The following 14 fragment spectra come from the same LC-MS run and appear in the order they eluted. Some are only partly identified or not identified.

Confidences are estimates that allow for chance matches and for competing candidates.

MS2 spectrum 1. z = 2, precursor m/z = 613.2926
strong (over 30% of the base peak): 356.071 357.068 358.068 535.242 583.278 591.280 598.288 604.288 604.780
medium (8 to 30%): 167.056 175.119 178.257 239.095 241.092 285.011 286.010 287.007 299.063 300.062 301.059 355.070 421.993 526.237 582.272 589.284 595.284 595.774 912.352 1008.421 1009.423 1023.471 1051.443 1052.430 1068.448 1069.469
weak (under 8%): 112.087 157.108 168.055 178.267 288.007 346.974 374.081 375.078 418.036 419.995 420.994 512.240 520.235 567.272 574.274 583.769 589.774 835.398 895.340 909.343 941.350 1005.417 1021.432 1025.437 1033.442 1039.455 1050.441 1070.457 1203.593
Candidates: not identified

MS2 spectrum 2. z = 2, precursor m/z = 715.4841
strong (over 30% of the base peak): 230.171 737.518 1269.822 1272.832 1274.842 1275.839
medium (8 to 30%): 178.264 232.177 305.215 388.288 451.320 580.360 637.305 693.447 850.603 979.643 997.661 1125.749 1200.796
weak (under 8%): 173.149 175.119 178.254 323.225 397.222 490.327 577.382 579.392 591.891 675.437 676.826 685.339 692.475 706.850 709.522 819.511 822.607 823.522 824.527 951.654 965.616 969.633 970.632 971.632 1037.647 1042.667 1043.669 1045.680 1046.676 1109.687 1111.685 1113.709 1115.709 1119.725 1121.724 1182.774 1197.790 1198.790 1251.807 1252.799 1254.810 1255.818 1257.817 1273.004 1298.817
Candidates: no peptide assigned

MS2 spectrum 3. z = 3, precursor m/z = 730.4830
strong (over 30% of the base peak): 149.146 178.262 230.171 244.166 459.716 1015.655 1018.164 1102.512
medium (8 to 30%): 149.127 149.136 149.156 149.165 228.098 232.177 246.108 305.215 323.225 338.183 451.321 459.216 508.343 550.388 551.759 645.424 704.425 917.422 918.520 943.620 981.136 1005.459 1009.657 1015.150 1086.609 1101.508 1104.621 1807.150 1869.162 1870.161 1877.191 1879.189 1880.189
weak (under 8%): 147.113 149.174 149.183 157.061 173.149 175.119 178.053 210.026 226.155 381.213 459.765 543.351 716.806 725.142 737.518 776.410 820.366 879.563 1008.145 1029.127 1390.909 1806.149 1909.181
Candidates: no reliable match

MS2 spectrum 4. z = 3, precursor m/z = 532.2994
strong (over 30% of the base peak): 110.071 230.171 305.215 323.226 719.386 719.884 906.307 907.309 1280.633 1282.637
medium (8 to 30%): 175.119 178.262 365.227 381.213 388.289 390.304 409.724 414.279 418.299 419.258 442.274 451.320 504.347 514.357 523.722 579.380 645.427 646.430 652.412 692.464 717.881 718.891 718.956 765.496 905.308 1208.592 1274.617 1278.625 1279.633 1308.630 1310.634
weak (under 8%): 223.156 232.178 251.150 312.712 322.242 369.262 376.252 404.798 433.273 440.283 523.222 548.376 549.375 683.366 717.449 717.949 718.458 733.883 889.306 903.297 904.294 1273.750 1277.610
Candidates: no reliable match

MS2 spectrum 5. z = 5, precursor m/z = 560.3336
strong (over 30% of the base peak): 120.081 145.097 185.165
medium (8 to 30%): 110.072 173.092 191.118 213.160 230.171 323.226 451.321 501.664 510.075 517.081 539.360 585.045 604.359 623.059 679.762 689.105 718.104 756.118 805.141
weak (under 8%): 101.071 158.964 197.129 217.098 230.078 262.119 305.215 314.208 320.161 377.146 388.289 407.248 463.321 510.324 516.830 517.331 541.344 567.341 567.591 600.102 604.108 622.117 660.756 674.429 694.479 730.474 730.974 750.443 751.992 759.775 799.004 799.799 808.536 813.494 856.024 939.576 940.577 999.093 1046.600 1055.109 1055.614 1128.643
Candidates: no reliable match

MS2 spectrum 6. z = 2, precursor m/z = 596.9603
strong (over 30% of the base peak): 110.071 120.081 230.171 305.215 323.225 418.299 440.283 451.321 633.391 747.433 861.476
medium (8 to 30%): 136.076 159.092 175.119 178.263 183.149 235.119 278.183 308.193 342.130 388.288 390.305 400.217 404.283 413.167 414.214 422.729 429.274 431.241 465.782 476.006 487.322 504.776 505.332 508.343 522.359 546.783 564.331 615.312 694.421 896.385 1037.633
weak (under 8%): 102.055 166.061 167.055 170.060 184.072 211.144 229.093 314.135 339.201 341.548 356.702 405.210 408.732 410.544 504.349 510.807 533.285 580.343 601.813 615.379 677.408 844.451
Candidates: no reliable match

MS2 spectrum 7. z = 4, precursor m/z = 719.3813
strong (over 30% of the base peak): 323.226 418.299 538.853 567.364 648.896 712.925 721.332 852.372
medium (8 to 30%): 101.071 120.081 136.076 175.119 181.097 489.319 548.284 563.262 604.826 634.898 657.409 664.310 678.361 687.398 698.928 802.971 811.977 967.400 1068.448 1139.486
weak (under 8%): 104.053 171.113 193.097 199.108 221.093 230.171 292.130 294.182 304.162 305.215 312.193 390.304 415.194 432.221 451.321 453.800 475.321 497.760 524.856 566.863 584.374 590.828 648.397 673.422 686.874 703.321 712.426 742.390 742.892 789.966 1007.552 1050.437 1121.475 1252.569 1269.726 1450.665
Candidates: no confident match

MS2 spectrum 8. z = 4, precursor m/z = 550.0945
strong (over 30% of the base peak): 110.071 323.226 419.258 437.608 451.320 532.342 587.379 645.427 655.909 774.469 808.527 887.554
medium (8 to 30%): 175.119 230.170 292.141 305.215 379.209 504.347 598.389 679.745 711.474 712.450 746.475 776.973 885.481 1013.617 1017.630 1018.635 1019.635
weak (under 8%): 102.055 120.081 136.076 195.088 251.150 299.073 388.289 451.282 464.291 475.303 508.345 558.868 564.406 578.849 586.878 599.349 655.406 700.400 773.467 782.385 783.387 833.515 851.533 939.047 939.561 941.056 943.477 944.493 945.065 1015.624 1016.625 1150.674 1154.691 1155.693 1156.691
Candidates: {"[+304.2071]-NLLELK[+304.2071]MVQVVFR": "45%"}
Peak labels: 774.469 -> b4, 532.342 -> b2, 655.909 -> y8++, 437.608 -> y8+++, 419.258 -> b1, 645.427 -> b3, 887.554 -> b5, 776.973 -> y10++, 305.215 -> intact tag, 712.450 -> y9++, 175.119 -> y1, 504.347 -> a2, 746.475 -> a4, 475.303 -> y9+++, 833.515 -> y11++, 102.055 -> immonium E, 120.081 -> immonium F

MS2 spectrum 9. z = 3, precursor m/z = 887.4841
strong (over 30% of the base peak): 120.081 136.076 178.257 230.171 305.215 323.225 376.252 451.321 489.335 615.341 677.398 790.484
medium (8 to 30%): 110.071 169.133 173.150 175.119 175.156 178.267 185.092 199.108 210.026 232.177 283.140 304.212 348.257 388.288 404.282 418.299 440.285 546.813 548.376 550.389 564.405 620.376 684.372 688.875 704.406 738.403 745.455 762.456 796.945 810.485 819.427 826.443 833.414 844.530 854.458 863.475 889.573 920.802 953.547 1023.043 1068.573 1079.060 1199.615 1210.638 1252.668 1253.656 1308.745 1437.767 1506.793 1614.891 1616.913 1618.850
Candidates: none found

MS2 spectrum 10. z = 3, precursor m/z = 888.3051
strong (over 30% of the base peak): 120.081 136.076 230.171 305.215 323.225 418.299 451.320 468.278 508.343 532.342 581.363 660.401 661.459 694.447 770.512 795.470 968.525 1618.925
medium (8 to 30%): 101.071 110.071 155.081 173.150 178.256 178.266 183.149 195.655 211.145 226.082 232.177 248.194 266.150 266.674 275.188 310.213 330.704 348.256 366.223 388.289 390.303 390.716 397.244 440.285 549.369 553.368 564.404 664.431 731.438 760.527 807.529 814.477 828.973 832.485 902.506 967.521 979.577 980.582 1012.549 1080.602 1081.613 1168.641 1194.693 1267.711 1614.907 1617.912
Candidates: unassigned
Seems to contain ions of: [+304.2071]-YIIIGDMGVGK[+304.2071] [z=2] - 451.320 -> y1, 508.343 -> y2, 581.363 -> b2, 664.431 -> y4, 694.447 -> b3, 795.470 -> y5, 807.529 -> b4, 967.521 -> y7, 979.577 -> b6, 1080.602 -> y8

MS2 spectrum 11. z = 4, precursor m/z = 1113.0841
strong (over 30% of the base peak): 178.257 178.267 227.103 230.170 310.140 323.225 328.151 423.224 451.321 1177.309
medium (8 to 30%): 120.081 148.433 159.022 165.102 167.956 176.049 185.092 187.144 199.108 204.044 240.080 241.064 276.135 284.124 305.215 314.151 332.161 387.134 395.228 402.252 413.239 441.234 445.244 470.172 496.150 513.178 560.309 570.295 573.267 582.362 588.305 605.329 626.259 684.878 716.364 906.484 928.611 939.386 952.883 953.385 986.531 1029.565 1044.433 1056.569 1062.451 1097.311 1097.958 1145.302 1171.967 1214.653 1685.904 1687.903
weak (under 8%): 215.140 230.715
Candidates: no confident match

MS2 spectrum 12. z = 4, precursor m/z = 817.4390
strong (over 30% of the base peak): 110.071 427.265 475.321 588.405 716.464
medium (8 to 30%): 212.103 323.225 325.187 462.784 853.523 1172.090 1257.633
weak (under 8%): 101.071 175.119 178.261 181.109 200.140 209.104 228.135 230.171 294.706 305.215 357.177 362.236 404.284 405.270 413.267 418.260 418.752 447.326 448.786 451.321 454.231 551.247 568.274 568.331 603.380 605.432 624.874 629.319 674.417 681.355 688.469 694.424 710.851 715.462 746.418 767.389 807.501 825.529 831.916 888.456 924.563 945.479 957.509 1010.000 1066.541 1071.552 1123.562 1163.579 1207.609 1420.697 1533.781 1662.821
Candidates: no confident match

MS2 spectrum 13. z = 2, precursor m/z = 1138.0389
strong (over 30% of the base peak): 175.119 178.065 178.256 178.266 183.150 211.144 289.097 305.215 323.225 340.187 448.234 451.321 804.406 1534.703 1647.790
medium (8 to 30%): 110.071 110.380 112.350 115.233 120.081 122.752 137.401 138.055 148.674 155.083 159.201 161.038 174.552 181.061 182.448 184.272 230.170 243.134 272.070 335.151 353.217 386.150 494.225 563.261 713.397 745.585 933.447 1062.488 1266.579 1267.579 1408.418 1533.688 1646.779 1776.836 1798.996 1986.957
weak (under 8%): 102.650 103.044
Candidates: unassigned

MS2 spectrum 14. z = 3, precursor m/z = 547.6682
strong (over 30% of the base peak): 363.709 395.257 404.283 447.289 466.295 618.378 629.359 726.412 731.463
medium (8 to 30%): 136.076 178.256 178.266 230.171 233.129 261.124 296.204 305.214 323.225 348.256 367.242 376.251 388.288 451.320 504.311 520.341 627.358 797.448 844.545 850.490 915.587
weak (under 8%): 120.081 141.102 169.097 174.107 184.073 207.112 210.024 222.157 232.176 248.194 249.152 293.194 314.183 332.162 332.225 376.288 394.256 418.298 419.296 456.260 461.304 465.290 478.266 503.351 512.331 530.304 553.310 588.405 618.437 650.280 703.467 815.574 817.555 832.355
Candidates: not identified

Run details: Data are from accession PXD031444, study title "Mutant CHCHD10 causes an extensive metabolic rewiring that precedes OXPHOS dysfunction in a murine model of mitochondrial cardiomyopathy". Taxon: Mus musculus. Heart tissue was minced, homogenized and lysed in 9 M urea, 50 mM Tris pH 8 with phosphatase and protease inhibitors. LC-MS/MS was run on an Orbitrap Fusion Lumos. Experimental condition: material: heart. Proteins were cut into peptides with trypsin. Mass spectrometer Orbitrap Fusion Lumos, fragmentation HCD.